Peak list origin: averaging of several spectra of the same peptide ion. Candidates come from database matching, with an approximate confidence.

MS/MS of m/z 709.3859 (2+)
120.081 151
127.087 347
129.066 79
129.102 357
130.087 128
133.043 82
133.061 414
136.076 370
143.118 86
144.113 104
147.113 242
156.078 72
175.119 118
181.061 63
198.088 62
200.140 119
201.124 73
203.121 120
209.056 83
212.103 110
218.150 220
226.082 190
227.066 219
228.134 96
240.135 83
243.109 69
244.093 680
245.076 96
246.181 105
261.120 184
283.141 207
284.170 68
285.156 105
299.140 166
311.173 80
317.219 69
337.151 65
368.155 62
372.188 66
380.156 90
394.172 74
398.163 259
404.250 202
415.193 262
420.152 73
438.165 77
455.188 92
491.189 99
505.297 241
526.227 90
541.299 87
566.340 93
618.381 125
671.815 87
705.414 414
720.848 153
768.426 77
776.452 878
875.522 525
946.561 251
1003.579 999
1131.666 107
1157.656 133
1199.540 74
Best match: DQK[+43.0058]GAVASLTSVAK (prob. 0.99)
Modifications: carbamylation on K3 | Calculated monoisotopic mass: 1416.7573 Da | Intensity explained: 58% | Source protein: Formate acetyltransferase 1 (pflB, P09373) | Location: 641-654 | Organism: Escherichia coli | Order not shown by the fragments: D1-Q2
Ions assigned:
  129.066 int(GA)
  129.102 y1-H2O
  130.087 y1-NH3
  147.113 y1
  200.140 y2-H2O
  201.124 y2-NH3
  218.150 y2
  226.082 b2-H2O
  227.066 b2-NH3
  228.134 int(GAV)
  244.093 b2
  317.219 y3
  404.250 y4
  415.193 b3
  455.188 b4-NH3
  505.297 y5
  526.227 b5-NH3
  618.381 y6
  705.414 y7
  776.452 y8
  875.522 y9
  946.561 y10
  1003.579 y11
  1157.656 y12-NH3

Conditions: Source organism: Escherichia coli. Fragmentation | HCD.